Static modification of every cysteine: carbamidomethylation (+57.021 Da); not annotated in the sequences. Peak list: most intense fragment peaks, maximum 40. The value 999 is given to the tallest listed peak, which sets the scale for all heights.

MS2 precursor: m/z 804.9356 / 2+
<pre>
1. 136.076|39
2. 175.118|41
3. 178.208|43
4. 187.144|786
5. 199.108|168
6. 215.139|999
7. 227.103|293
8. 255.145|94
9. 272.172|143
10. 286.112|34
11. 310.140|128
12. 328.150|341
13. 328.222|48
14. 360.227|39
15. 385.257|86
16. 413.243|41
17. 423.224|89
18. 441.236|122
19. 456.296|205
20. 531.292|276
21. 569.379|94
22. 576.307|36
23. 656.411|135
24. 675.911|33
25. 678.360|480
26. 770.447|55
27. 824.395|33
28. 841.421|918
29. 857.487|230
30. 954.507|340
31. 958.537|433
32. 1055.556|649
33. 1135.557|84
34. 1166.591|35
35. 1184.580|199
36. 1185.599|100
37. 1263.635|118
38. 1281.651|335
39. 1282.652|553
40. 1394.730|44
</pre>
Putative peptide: TLLPETIYFGNNVK
Match confidence: 99%
Alternatives: n/a
PTMs: none; Calculated monoisotopic mass: 1607.8559 Da; Error: +0.5 ppm; Matched intensity: 69%; Backbone bonds with an ion: 8 of 13; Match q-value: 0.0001; Protein: Piwi-like protein Ago3 (LOC113491833, A0A7E5V964); Position in protein: 524-537; Protein's organism: Trichoplusia ni; Measured neutral mass: 1607.857 Da; Order taken from the database: T1-L2, P4-E5, G10-N11, N12-K14
Peaks accounted for: 360.227 is y3+, 531.292 is y5+, 678.360 is y6+, 841.421 is y7+, 954.507 is y8+, 1055.556 is y9+, 1281.651 is y11+, 1394.730 is y12+, 215.139 is b2+, 328.222 is b3+, 824.395 is y7-NH3+, 1166.591 is y10-H2O+, 1263.635 is y11-H2O+, 187.144 is a2+, 199.108 is internal-PE-CO, 227.103 is internal-PE, 310.140 is internal-PET-H2O, 328.150 is internal-PET, 441.236 is internal-LPET, 136.076 is imm(Y)

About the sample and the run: Species listed for the study: Spodoptera frugiperda and Trichoplusia ni. Recorded for this sample: strain: High Five; material: cells; extract: tryptic peptides, high pH reversed-phase prefractionated; method: MaxQuant Andromeda peak list, HCD FTMS. enzyme=trypsin. Fragment m/z values are singly charged equivalents where a charge could be assigned, and as recorded otherwise.